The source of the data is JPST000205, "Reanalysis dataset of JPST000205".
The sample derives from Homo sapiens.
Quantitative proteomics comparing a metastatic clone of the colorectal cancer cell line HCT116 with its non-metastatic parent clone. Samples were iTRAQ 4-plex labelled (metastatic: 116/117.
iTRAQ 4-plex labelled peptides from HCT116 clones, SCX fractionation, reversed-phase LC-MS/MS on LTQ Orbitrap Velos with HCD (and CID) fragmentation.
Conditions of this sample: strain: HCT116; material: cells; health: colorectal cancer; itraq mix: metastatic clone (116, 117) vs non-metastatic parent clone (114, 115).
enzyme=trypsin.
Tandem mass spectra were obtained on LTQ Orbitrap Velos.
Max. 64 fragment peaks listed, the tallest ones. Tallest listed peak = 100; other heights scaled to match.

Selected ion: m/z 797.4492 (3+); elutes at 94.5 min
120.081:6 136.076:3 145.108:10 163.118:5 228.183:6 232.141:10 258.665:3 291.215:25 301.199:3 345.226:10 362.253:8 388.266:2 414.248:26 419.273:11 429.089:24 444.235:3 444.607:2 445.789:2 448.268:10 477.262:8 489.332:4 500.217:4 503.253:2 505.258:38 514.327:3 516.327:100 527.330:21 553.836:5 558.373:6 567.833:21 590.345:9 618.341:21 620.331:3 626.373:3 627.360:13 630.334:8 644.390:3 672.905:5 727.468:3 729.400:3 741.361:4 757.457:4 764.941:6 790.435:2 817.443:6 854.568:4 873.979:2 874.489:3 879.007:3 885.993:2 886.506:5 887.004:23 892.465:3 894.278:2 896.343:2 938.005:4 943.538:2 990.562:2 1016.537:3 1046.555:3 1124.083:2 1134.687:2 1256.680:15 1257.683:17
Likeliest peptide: [+144.1021]-SLC[+57.0215]IPFK[+144.1021]PLC[+57.0215]ELQPGAK[+144.1021]
Certainty: 99%
Molecular formula: C100[13C]9H180N25[15N]3O27S2 | Monoisotopic mass: 2389.3227 Da | Error: +1.3 ppm | Explained intensity: 70% | Bond coverage: 14 of 16 | Protein: Bifunctional glutamate/proline--tRNA ligase (EPRS1, P07814) | Protein positions: 1478-1494 | Taxon: Homo sapiens
Ion assignments:
516.33: y4
505.26: b3
291.22: y1
887.00: y13^2
618.34: b4
567.83: b7^2
1257.68: y10+i
1256.68: y10
627.36: y5-NH3
419.27: y3
145.11: whole tag
232.14: b1
345.23: b2
590.35: a4
477.26: a3
362.25: y2
764.94: y11^2
120.08: imm(F)
817.44: b11^2
886.51: y7
672.91: b9^2
938.01: b13^2
741.36: internal PLC[+57.0215]ELQ
500.22: internal PLC[+57.0215]E
620.33: y10-NH3^2
1046.56: y8
727.47: internal PFK[+144.1021]PL
644.39: y5
874.49: b12^2+i
258.67: y4^2
943.54: y14^2
873.98: b12^2